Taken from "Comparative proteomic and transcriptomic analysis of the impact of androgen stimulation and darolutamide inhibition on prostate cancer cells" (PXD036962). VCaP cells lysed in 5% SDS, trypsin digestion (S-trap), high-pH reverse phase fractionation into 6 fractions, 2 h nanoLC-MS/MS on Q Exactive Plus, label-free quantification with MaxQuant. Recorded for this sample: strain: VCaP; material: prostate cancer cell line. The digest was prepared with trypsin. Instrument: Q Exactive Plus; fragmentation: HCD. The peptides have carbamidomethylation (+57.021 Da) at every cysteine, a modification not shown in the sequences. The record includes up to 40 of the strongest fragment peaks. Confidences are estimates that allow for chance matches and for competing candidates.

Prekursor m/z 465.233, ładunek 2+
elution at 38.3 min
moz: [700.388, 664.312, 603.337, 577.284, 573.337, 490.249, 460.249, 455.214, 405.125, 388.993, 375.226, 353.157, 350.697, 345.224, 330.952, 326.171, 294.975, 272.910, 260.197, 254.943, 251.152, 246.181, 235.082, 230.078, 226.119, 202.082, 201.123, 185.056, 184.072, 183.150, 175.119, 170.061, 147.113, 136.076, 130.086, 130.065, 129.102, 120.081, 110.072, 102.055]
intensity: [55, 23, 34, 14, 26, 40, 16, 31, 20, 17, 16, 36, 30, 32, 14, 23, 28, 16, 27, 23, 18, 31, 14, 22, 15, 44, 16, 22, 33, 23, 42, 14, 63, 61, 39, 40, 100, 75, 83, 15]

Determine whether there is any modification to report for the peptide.
No, none.

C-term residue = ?
That is lysine (K).

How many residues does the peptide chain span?
It has 8 residues.

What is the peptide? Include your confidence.
  NDPIDEVK	99%

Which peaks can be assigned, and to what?
m/z 147.113: y(1)
m/z 246.181: y(2)
m/z 375.226: y(3)
m/z 490.249: y(4)
m/z 603.337: y(5)
m/z 700.388: y(6)
m/z 350.697: y(6)(2+)
m/z 230.078: b(2)
m/z 129.102: y(1)-H2O
m/z 130.086: y(1)-NH3
m/z 202.082: a(2)
m/z 326.171: int. DPI
m/z 455.214: int. PIDE
m/z 102.055: imm. E

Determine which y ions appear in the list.
y1, y2, y3, y4, y5 and y6.

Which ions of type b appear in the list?
b2.

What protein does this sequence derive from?
INO80 complex subunit D (INO80D, Q53TQ3), residues 94 to 101.